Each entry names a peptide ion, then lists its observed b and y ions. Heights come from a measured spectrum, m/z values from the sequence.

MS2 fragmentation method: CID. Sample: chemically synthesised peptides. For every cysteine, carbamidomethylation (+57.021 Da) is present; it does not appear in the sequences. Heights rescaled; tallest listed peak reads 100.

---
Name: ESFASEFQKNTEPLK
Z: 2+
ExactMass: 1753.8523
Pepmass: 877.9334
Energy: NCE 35
peak_list:
  1625.8170: 0.3  # y14
  1608.7540: 10.9  # b14
  1538.7849: 1.9  # y13
  1495.6699: 1.0  # b13
  1398.6172: 100.0  # b12
  1391.7166: 15.7  # y12
  1320.6794: 62.9  # y11
  1269.5746: 15.9  # b11
  1233.6473: 40.5  # y10
  1168.5270: 10.8  # b10
  1104.6047: 98.4  # y9
  1054.4840: 9.2  # b9
  957.5364: 43.6  # y8
  926.3890: 11.1  # b8
  829.4778: 61.5  # y7
  813.4121: 66.2  # y14++
  804.8807: 10.5  # b14++
  798.3304: 6.9  # b7
  769.8961: 73.3  # y13++
  748.3386: 15.5  # b13++
  701.3828: 65.1  # y6
  699.8123: 2.4  # b12++
  696.3619: 43.3  # y12++
  660.8433: 35.4  # y11++
  651.2620: 13.8  # b6
  635.2910: 9.6  # b11++
  617.3273: 13.7  # y10++
  587.3399: 17.3  # y5
  552.8060: 8.3  # y9++
  522.2195: 6.9  # b5
  486.2922: 18.3  # y4
  479.2718: 0.8  # y8++
  435.1874: 5.9  # b4
  415.2425: 1.5  # y7++
  364.1503: 6.9  # b3
  357.2496: 91.3  # y3
  260.1969: 2.0  # y2

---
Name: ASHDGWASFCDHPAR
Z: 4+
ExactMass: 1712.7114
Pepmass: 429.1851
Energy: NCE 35
peak_list:
  959.4006: 0.1  # b9
  812.3322: 1.4  # b8
  778.3284: 0.1  # y13++
  755.3253: 0.3  # y6
  725.3002: 10.4  # b7
  686.2622: 0.9  # b12++
  654.2631: 16.1  # b6
  652.2855: 0.4  # y11++
  623.7747: 1.1  # y10++
  617.7327: 0.4  # b11++
  595.2947: 1.4  # y5
  560.2192: 1.1  # b10++
  548.2321: 3.9  # y14+++
  530.7351: 57.7  # y9++
  519.2214: 2.6  # y13+++
  513.8738: 7.0  # b14+++
  495.2165: 100.0  # y8++
  490.1948: 0.3  # b13+++
  480.2677: 5.0  # y4
  480.2039: 5.0  # b9++
  473.5351: 0.8  # y12+++
  468.1837: 3.7  # b5
  457.8439: 2.9  # b12+++
  451.7005: 28.6  # y7++
  435.1927: 1.1  # y11+++
  416.1856: 10.3  # y10+++
  411.1623: 8.3  # b4
  406.6697: 6.1  # b8++
  378.1663: 17.2  # y6++
  363.1537: 51.6  # b7++
  354.1591: 42.4  # y9+++
  343.2088: 5.7  # y3
  330.4801: 33.6  # y8+++
  327.6352: 46.0  # b6++
  301.4694: 5.2  # y7+++
  298.1510: 1.9  # y5++
  296.1353: 1.0  # b3
  252.4466: 0.8  # y6+++
  246.1561: 1.2  # y2
  234.5955: 0.3  # b5++
  206.0848: 0.4  # b4++
  199.1031: 0.5  # y5+++
  175.1190: 2.5  # y1
  172.1080: 2.2  # y3++
  160.7608: 0.1  # y4+++
  159.0764: 3.4  # b2

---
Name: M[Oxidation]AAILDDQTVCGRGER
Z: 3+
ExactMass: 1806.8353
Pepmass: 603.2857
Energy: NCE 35
peak_list:
  1291.5657: 0.1  # b12
  1234.5442: 0.1  # b11
  1074.5135: 0.1  # b10
  1062.5109: 0.1  # y9
  975.4452: 0.2  # b9
  874.3975: 0.3  # b8
  833.4047: 0.4  # y7
  830.9072: 12.6  # y15++
  817.3691: 2.0  # b15++
  795.3887: 86.2  # y14++
  759.8701: 100.0  # y13++
  746.3389: 1.2  # b7
  734.3362: 0.6  # y6
  724.3370: 0.2  # b13++
  703.3281: 96.4  # y12++
  646.7860: 28.4  # y11++
  631.3120: 1.0  # b6
  589.2726: 6.1  # y10++
  574.3056: 0.8  # y5
  531.7591: 7.9  # y9++
  517.2841: 1.5  # y4
  516.2850: 3.0  # b5
  467.7298: 1.3  # y8++
  417.2060: 0.7  # y7++
  403.2010: 9.9  # b4
  367.6718: 1.1  # y6++
  361.1830: 0.7  # y3
  304.1616: 0.1  # y2
  290.1169: 13.8  # b3
  287.6564: 0.2  # y5++
  259.1457: 0.2  # y4++
  219.0798: 14.0  # b2
  181.0951: 0.1  # y3++
  175.1190: 0.2  # y1

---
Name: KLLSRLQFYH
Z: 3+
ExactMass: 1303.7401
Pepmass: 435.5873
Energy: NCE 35
peak_list:
  986.6146: 0.1  # b8
  950.4843: 0.3  # y7
  863.4523: 0.1  # y6
  839.5461: 0.1  # b7
  711.4875: 1.0  # b6
  707.3511: 0.4  # y5
  598.4035: 0.6  # b5
  594.2671: 3.1  # y4
  588.8298: 100.0  # y9++
  575.3426: 12.1  # b9++
  532.2878: 64.6  # y8++
  493.8109: 0.8  # b8++
  475.7458: 6.9  # y7++
  466.2085: 1.7  # y3
  442.3024: 0.1  # b4
  420.2767: 2.4  # b7++
  356.2474: 0.3  # b6++
  355.2704: 0.7  # b3
  354.1792: 0.4  # y5++
  319.1401: 1.5  # y2
  299.7054: 0.2  # b5++
  242.1863: 1.0  # b2
  160.0737: 0.1  # y2++
  156.0768: 7.8  # y1

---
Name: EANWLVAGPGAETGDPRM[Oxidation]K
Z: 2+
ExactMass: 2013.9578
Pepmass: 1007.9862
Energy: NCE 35
peak_list:
  1868.8596: 0.1  # b18
  1721.8242: 1.0  # b17
  1514.7632: 3.3  # y15
  1468.6703: 43.6  # b15
  1401.6791: 12.3  # y14
  1353.6433: 0.5  # b14
  1302.6107: 26.3  # y13
  1296.6219: 2.7  # b13
  1231.5736: 27.5  # y12
  1195.5742: 4.0  # b12
  1174.5521: 18.0  # y11
  1077.4994: 1.2  # y10
  1066.5316: 2.2  # b11
  1020.4778: 0.8  # y9
  995.4945: 0.9  # b10
  949.4407: 3.5  # y8
  943.4649: 6.9  # y18++
  938.4730: 0.6  # b9
  934.9334: 1.0  # b18++
  907.9464: 3.0  # y17++
  861.4157: 6.7  # b17++
  850.9249: 2.2  # y16++
  841.4203: 7.0  # b8
  820.3982: 6.2  # y7
  784.3988: 4.5  # b7
  757.8852: 3.8  # y15++
  719.3505: 1.6  # y6
  713.3617: 5.3  # b6
  701.3432: 1.5  # y14++
  662.3290: 0.4  # y5
  651.8090: 1.3  # y13++
  616.2904: 1.0  # y12++
  614.2933: 5.6  # b5
  587.7797: 0.7  # y11++
  547.3021: 100.0  # y4
  539.2533: 0.9  # y10++
  501.2092: 1.6  # b4
  450.2493: 1.1  # y3
  315.1299: 0.6  # b3
  294.1482: 0.2  # y2

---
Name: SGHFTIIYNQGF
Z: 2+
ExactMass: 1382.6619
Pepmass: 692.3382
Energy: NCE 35
peak_list:
  1239.6157: 0.4  # y10
  1218.5902: 6.3  # b11
  1161.5687: 16.3  # b10
  1102.5568: 2.7  # y9
  1033.5101: 24.9  # b9
  955.4883: 7.5  # y8
  919.4672: 70.5  # b8
  854.4407: 5.2  # y7
  756.4039: 100.0  # b7
  741.3566: 48.6  # y6
  648.8222: 7.3  # y11++
  643.3198: 59.4  # b6
  628.2725: 83.0  # y5
  620.3115: 7.5  # y10++
  609.7988: 94.9  # b11++
  581.2880: 56.5  # b10++
  530.2358: 8.9  # b5
  517.2587: 11.1  # b9++
  465.2092: 26.9  # y4
  460.2372: 2.5  # b8++
  429.1881: 4.8  # b4
  351.1663: 10.3  # y3
  322.1635: 2.1  # b6++
  282.1197: 2.0  # b3
  223.1077: 3.6  # y2

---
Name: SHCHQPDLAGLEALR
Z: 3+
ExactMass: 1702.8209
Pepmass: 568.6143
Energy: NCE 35
peak_list:
  1182.6477: 0.9  # y11
  1103.4688: 1.6  # b10
  1054.5891: 9.1  # y10
  1046.4473: 1.4  # b9
  975.4101: 1.8  # b8
  957.5364: 3.5  # y9
  862.3260: 5.8  # b7
  842.5094: 22.1  # y8
  765.3619: 5.3  # b14++
  747.2991: 8.6  # b6
  740.3723: 32.1  # y13++
  729.4254: 46.8  # y7
  708.8199: 7.3  # b13++
  673.3013: 14.5  # b12++
  660.3569: 5.8  # y12++
  658.3882: 84.9  # y6
  650.2463: 29.3  # b5
  608.7800: 26.3  # b11++
  601.3668: 14.9  # y5
  591.8275: 1.5  # y11++
  552.2380: 41.6  # b10++
  527.7982: 42.0  # y10++
  523.7272: 72.1  # b9++
  522.1878: 12.3  # b4
  488.2827: 100.0  # y4
  488.2087: 100.0  # b8++
  479.2718: 11.1  # y9++
  431.6667: 49.9  # b7++
  421.7584: 2.2  # y8++
  385.1289: 3.2  # b3
  374.1532: 2.3  # b6++
  365.2163: 2.9  # y7++
  359.2401: 14.4  # y3
  325.6268: 17.2  # b5++
  301.1870: 1.8  # y5++
  288.2030: 3.0  # y2
  261.5975: 1.9  # b4++
  225.0982: 8.1  # b2
  193.0681: 0.1  # b3++
  180.1237: 1.3  # y3++
  175.1190: 1.9  # y1

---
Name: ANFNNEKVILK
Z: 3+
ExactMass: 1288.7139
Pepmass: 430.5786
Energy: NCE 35
peak_list:
  1030.5316: 0.3  # b9
  917.4476: 0.5  # b8
  843.5298: 0.8  # y7
  818.3792: 0.5  # b7
  729.4869: 3.1  # y6
  690.2842: 6.5  # b6
  609.8457: 100.0  # y10++
  600.4443: 9.9  # y5
  572.3115: 11.4  # b10++
  561.2416: 5.1  # b5
  479.2900: 65.3  # y8++
  472.3493: 21.1  # y4
  447.1987: 4.2  # b4
  422.2686: 75.1  # y7++
  409.6932: 93.0  # b7++
  373.2809: 21.5  # y3
  365.2471: 5.4  # y6++
  333.1557: 11.6  # b3
  300.7258: 15.0  # y5++
  260.1969: 11.5  # y2
  236.6783: 3.7  # y4++
  187.1441: 11.6  # y3++
  186.0873: 39.9  # b2
  147.1128: 12.3  # y1

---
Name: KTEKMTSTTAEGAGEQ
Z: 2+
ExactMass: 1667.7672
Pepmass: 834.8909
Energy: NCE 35
peak_list:
  1540.6796: 6.1  # y15
  1522.7053: 11.8  # b15
  1439.6318: 2.5  # y14
  1393.6627: 9.2  # b14
  1336.6414: 32.5  # b13
  1310.5892: 11.4  # y13
  1265.6042: 11.3  # b12
  1208.5828: 67.6  # b11
  1182.4943: 6.0  # y12
  1079.5402: 39.2  # b10
  1051.4539: 10.6  # y11
  1008.5031: 24.4  # b9
  950.4061: 11.8  # y10
  907.4553: 18.2  # b8
  863.3741: 6.7  # y9
  806.4077: 16.1  # b7
  770.8434: 8.6  # y15++
  762.3264: 100.0  # y8
  761.8563: 100.0  # b15++
  720.3196: 8.7  # y14++
  719.3756: 24.7  # b6
  697.3350: 5.0  # b14++
  668.8243: 8.4  # b13++
  661.2787: 18.2  # y7
  655.7983: 0.1  # y13++
  633.3057: 2.9  # b12++
  618.3279: 13.0  # b5
  604.7950: 1.5  # b11++
  590.2416: 18.1  # y6
  540.2737: 0.5  # b10++
  487.2875: 9.0  # b4
  461.1991: 27.5  # y5
  454.2313: 0.2  # b8++
  404.1776: 5.3  # y4
  359.1925: 5.2  # b3
  333.1405: 7.8  # y3
  276.1190: 1.5  # y2

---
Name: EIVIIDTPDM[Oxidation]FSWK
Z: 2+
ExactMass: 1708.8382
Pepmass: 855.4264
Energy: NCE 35
peak_list:
  1580.8029: 0.4  # y13
  1563.7400: 6.1  # b13
  1467.7189: 5.8  # y12
  1377.6606: 7.4  # b12
  1368.6504: 22.2  # y11
  1290.6287: 9.2  # b11
  1255.5664: 61.3  # y10
  1143.5602: 43.5  # b10
  1142.4823: 100.0  # y9
  1027.4553: 42.1  # y8
  996.5248: 1.9  # b9
  926.4077: 64.0  # y7
  881.4979: 0.6  # b8
  829.3549: 6.3  # y6
  784.4451: 24.5  # b7
  734.3630: 13.8  # y12++
  714.3279: 4.2  # y5
  684.8289: 9.1  # y11++
  683.3974: 14.4  # b6
  628.2868: 4.6  # y10++
  571.7448: 0.6  # y9++
  568.3705: 23.2  # b5
  567.2925: 7.3  # y4
  514.2313: 1.2  # y8++
  455.2864: 27.1  # b4
  420.2242: 9.9  # y3
  342.2024: 17.9  # b3
  333.1921: 6.1  # y2
  243.1339: 1.9  # b2

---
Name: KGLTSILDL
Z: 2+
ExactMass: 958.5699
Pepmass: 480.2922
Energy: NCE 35
peak_list:
  831.4822: 0.4  # y8
  828.4825: 94.7  # b8
  774.4608: 0.2  # y7
  713.4556: 100.0  # b7
  661.3767: 2.6  # y6
  600.3715: 36.2  # b6
  560.3290: 5.1  # y5
  487.2875: 1.6  # b5
  473.2970: 1.8  # y4
  414.7449: 37.7  # b8++
  400.2554: 10.4  # b4
  360.2129: 16.1  # y3
  357.2314: 6.9  # b7++
  299.2078: 3.1  # b3
  247.1288: 62.2  # y2
  244.1474: 0.1  # b5++
  186.1237: 0.1  # b2

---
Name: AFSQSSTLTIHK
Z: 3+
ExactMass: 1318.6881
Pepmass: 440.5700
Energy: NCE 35
peak_list:
  1036.5310: 0.1  # b10
  1014.5579: 0.1  # y9
  886.4993: 0.7  # y8
  799.4672: 0.1  # y7
  712.4352: 0.3  # y6
  709.3151: 0.4  # b7
  611.3875: 1.0  # y5
  608.2675: 0.3  # b6
  551.2986: 100.0  # y10++
  521.2354: 0.4  # b5
  507.7826: 3.2  # y9++
  498.3035: 3.3  # y4
  443.7533: 0.7  # y8++
  434.2034: 1.8  # b4
  400.2372: 0.7  # y7++
  397.2558: 1.7  # y3
  356.7213: 0.4  # y6++
  306.1974: 1.6  # y5++
  306.1448: 1.6  # b3
  284.1717: 0.7  # y2
  249.6554: 0.7  # y4++
  219.1128: 11.9  # b2
  199.1315: 0.5  # y3++
  147.1128: 0.5  # y1